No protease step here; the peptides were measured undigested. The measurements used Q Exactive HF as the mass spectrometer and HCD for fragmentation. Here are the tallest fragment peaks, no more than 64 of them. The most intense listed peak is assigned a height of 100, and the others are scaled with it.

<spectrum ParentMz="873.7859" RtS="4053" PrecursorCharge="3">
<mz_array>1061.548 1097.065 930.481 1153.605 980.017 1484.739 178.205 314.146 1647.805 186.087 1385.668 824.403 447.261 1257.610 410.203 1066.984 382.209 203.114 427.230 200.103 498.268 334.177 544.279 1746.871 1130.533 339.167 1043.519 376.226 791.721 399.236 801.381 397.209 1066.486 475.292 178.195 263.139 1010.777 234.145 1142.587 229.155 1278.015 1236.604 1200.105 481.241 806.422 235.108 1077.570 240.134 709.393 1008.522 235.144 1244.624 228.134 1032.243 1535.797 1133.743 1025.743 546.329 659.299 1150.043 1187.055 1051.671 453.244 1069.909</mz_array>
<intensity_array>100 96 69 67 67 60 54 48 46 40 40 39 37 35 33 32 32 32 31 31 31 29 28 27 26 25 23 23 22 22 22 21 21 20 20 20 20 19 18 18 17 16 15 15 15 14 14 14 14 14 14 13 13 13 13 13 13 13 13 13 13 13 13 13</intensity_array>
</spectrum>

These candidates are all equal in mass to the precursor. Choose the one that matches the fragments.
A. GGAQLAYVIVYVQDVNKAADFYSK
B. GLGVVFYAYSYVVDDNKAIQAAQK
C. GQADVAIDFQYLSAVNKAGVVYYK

A, that is, GGAQLAYVIVYVQDVNKAADFYSK. Compare the matched b and y ions: 22 for A, 1 for B and 1 for C.

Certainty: near certain, 99%
Ions assigned:
1061.548  y18²⁺
1097.065  y19²⁺
930.481  y16²⁺
1153.605  y20²⁺
980.017  y17²⁺
1484.739  y13
314.146  b4
1647.805  y14
186.087  b3
1385.668  y12
824.403  y14²⁺
447.261  internal LAYV
1257.610  y11
410.203  b5-NH3
427.230  b5
200.103  internal AQ
498.268  b6
334.177  internal AYV
544.279  y4
1746.871  y15
1043.519  y9
376.226  internal YVI
399.236  a5
801.381  y7
397.209  y3
475.292  internal YVIV
263.139  internal YV
234.145  y2
1142.587  y10
481.241  b6-NH3
235.108  internal AY
235.144  internal YV-CO
228.134  internal VQ
659.299  y5